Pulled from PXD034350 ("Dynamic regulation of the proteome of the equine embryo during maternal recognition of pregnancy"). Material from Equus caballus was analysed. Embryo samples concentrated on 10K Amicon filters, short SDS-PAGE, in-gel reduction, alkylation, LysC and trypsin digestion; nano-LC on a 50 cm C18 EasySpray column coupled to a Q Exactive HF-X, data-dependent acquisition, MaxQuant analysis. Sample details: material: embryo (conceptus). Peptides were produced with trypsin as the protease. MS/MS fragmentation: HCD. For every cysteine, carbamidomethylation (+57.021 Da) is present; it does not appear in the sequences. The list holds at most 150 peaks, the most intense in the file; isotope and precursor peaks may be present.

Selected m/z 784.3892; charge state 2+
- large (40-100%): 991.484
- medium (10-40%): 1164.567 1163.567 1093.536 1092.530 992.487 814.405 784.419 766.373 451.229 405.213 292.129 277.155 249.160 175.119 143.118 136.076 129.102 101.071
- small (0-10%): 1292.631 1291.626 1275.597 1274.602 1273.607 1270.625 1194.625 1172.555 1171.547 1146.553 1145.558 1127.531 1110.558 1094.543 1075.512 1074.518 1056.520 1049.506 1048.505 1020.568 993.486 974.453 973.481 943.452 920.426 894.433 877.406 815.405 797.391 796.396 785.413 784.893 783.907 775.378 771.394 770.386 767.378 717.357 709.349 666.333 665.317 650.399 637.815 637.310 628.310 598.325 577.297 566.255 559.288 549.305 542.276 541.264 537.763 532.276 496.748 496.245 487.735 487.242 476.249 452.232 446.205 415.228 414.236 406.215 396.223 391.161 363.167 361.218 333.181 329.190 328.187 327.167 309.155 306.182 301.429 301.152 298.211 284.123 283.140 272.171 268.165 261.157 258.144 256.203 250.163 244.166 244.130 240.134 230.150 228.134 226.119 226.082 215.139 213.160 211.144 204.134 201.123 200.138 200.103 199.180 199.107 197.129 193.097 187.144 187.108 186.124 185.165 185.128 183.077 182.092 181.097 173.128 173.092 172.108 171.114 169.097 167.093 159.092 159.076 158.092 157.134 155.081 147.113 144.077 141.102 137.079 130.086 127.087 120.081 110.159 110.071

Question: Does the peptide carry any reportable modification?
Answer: No, there is none to report.

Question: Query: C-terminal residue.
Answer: Arginine, symbol R.

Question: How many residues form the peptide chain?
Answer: 13 amino acid residues.

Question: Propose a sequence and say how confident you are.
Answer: LYQATPQTVDFER [confident, 99%]

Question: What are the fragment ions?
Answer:
101.071  imm. Q
120.081  imm. F
136.076  imm. Y
137.079  imm. Y 13C
155.081  AT-H2O internal
158.092  y1-NH3
171.114  TP-CO internal
172.108  QA-CO internal
173.092  AT internal
173.128  TV-CO internal
175.119  y1
181.097  TP-H2O internal
199.107  TP internal
200.103  QA internal
201.123  TV internal
226.119  PQ internal
249.160  a2
250.163  a2 13C
277.155  b2
283.140  QAT-H2O internal
292.129  YQ internal
301.152  QAT internal
309.155  TPQ-H2O internal
327.167  TPQ internal
363.167  YQA internal
405.213  b3
406.215  b3 13C
451.229  y3
452.232  y3 13C
476.249  b4
487.242  y8-H2O++
487.735  y8-NH3++
496.245  y8++
496.748  y8++ 13C
537.763  y9-H2O++
541.264  PQTVD internal
549.305  a5
559.288  b5-H2O
566.255  y4
577.297  b5
637.310  y11-H2O++
637.815  y11-H2O++ 13C
766.373  y6
767.378  y6 13C
775.378  precursor-H2O++
877.406  y7-NH3
894.433  y7
973.481  y8-H2O
974.453  y8-NH3
991.484  y8
992.487  y8 13C
993.486  y8 13C2
1074.518  y9-H2O
1075.512  y9-H2O 13C
1092.530  y9
1093.536  y9 13C
1094.543  y9 13C2
1145.558  y10-H2O
1146.553  y10-H2O 13C
1163.567  y10
1164.567  y10 13C
1273.607  y11-H2O
1274.602  y11-NH3
1275.597  y11-NH3 13C
1291.626  y11
1292.631  y11 13C

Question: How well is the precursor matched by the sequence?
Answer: We calculate m/z 784.3912, so the error is -2.5 ppm.

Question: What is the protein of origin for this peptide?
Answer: Serpin B7 (SERPINB11, F6YAV2), residues 169 to 181.

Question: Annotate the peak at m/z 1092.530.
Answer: m/z 1092.530 represents y9, namely the last 9 residues (TPQTVDFER), charge 1+.